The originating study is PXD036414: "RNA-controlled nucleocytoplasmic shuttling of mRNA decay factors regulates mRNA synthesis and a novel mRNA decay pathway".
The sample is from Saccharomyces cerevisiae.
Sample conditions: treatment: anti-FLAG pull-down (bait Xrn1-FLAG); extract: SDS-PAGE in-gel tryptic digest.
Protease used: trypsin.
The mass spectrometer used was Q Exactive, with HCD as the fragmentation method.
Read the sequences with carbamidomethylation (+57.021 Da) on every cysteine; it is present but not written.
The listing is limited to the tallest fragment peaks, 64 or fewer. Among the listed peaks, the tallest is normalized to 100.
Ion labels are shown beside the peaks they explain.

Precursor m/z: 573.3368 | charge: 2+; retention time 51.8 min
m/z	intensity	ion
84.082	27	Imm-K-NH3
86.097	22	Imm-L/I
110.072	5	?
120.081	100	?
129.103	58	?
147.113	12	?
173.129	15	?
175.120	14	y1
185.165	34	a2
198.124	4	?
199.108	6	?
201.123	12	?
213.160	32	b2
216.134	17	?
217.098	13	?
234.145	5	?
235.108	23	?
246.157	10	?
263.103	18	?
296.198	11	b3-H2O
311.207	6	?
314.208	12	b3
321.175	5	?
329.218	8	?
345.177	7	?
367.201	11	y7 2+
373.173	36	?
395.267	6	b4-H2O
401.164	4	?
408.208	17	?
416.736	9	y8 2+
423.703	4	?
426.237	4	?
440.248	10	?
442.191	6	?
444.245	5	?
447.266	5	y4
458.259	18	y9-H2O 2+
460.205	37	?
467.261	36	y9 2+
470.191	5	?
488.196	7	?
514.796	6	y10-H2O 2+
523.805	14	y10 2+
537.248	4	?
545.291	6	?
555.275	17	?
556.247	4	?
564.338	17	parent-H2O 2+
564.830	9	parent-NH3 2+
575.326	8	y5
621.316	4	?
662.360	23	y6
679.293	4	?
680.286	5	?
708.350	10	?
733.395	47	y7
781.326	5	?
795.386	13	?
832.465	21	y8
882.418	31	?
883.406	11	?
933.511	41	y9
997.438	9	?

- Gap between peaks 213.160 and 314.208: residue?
  The spacing of 101.048 matches threonine (T), whose residue mass is 101.048.

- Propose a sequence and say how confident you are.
  VLTVASQSGKR
Confidence: very strong
Other contenders: nothing close